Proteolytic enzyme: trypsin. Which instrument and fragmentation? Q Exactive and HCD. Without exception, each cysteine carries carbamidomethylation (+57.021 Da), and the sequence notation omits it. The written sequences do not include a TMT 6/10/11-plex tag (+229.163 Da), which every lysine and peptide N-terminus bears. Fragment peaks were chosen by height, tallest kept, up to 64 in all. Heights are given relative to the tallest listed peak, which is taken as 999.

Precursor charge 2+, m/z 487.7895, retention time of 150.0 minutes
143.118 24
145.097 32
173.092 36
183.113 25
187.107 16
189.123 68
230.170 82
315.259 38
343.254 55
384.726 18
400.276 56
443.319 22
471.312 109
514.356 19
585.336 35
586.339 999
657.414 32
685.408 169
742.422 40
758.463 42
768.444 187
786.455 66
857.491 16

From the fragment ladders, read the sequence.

The precursor ion at m/z 487.7895 carries charge 2+, so its neutral mass is 973.564 Da.

With a proton (1.007) as the starting point, the b ladder from the N-terminus reads:
b1 343.254: +342.247 = L/I with the terminal +229.16
b2 400.276: +57.022 = G
b3 471.312: +71.036 = A
b4 586.339: +115.027 = D
b5 685.408: +99.069 = V
b6 786.455: +101.047 = T
b7 857.491: +71.036 = A
Spacing between the final b ion and MH+ minus water: 99.07 = V

Peptide: LGADVTAV | calculated mass: 973.565 Da. The mass differences alone cannot distinguish L from I.

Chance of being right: 0.99
Ions assigned:
145.097	TA-CO internal
173.092	TA internal
189.123	y2
230.170	whole tag
315.259	a1
343.254	b1
400.276	b2
443.319	a3
471.312	b3
586.339	b4
657.414	a5
685.408	b5
758.463	a6
768.444	b6-H2O
786.455	b6
857.491	b7